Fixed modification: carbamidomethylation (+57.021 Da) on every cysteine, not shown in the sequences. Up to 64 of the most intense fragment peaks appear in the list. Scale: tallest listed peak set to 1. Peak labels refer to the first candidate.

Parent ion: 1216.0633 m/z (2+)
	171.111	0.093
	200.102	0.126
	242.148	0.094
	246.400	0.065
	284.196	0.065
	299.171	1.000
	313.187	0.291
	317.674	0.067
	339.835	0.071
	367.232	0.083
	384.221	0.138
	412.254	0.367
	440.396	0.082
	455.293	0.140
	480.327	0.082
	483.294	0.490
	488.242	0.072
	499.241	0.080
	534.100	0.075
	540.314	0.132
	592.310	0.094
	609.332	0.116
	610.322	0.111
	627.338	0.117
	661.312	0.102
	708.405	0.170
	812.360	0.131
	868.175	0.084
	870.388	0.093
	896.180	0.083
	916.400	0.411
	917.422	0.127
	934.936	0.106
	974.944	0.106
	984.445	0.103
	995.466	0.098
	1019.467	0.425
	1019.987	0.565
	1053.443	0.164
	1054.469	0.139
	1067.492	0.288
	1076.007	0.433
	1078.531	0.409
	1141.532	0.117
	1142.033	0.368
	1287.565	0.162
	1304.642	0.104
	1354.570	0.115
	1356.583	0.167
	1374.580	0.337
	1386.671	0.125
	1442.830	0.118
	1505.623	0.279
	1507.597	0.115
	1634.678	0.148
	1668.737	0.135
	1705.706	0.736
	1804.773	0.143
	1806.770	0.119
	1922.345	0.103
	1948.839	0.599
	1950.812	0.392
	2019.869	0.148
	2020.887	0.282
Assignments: b3 at 299.171, y15 at 1705.706, y18 at 1948.839, b5 at 483.294, b21++ at 1076.007, b20++ at 1019.467, y8 at 916.400, b4 at 412.254, y12 at 1374.580, int. AQL at 313.187, b21-NH3++ at 1067.492, b20-NH3 at 2020.887, y13 at 1505.623, b8-H2O at 708.405, y12-H2O at 1356.583, y9 at 1053.443, y11 at 1287.565, y14 at 1634.678, y19 at 2019.869, y16 at 1804.773, a5 at 455.293, int. AQLA at 384.221, b6 at 540.314, int. AQ at 200.102, b22++ at 1141.532, b7 at 627.338, b7-H2O at 609.332, b7-NH3 at 610.322, b19-H2O++ at 974.944, int. QL at 242.148, b2 at 171.111
Best candidate: VAQLAGSVAEMSAYHHGEQALMM
Certainty: very strong
Not ruled out: none found
Mods: none | Elemental formula: C103H163N29O33S3 | Calculated monoisotopic mass: 2430.1130 Da | Mass error: -0.4 ppm | Share of listed intensity explained: 65% | Bond coverage: 16 of 22 | Protein's organism: Homo sapiens | Measured neutral mass: 2430.112 Da

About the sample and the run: Sample species: Homo sapiens. Conditions of this sample: strain: K562; treatment: none (nuclear proteome); extract: nuclear extract, FASP digest; method: label-free, SAX fractionation; fraction: SAX pH 4. Precursor fragmentation: HCD.